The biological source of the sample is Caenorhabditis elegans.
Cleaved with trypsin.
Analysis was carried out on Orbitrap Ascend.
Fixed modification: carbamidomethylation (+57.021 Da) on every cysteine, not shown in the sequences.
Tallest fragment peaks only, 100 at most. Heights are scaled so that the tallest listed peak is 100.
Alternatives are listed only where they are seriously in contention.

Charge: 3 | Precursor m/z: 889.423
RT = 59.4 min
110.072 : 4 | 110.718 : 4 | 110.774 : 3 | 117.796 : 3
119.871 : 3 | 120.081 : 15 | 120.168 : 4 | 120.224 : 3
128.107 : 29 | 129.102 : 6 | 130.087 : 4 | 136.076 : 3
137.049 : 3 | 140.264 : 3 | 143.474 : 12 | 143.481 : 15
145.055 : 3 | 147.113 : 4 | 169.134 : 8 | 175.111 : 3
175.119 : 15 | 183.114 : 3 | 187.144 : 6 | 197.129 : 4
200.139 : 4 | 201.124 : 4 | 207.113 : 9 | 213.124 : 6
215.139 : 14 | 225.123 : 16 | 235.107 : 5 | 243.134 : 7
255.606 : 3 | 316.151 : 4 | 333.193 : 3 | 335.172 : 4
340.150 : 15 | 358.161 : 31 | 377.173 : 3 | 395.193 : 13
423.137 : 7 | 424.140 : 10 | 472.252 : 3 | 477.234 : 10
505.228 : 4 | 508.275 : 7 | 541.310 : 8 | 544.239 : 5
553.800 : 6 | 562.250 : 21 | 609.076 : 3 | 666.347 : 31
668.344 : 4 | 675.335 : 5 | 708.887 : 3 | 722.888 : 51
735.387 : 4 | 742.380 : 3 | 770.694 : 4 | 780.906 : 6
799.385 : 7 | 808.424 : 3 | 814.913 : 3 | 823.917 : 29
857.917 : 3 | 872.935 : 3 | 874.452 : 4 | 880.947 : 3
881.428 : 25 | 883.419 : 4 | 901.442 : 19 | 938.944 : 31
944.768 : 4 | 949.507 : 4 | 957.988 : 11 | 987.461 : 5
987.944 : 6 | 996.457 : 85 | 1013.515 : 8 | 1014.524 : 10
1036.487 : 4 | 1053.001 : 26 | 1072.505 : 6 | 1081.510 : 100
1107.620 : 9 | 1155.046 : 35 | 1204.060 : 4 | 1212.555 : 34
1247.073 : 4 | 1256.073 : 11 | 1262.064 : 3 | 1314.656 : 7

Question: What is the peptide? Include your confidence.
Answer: (ac)-LSDFGLDDDSDLPEFNRFPPATR 90%

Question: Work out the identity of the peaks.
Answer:
175.12 → y1
541.31 → y5
666.35 → y11++
722.89 → y12++
823.92 → y14++
881.43 → y15++
938.94 → y16++
996.46 → y17++
1053.00 → y18++
1081.51 → y19++
1155.05 → y20++
1212.56 → y21++
1256.07 → y22++
243.13 → b2
358.16 → b3
505.23 → b4
562.25 → b5
675.34 → b6
1314.66 → y11-NH3
814.91 → y14-H2O++
987.46 → y17-H2O++
987.94 → y17-NH3++
1072.51 → y19-H2O++
1247.07 → y22-H2O++
225.12 → b2-H2O
340.15 → b3-H2O
544.24 → b5-H2O
128.11 → a1
215.14 → a2
477.23 → a4
883.42 → prec-H2O+++
316.15 → internal SDL
120.08 → F immonium

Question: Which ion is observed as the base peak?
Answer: That peak, m/z 1081.510, is y19++: the last 19 residues (GLDDDSDLPEFNRFPPATR), charge 2+.

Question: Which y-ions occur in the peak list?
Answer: y1, y5, y11, y12, y14, y15, y16, y17, y18, y19, y20, y21 and y22.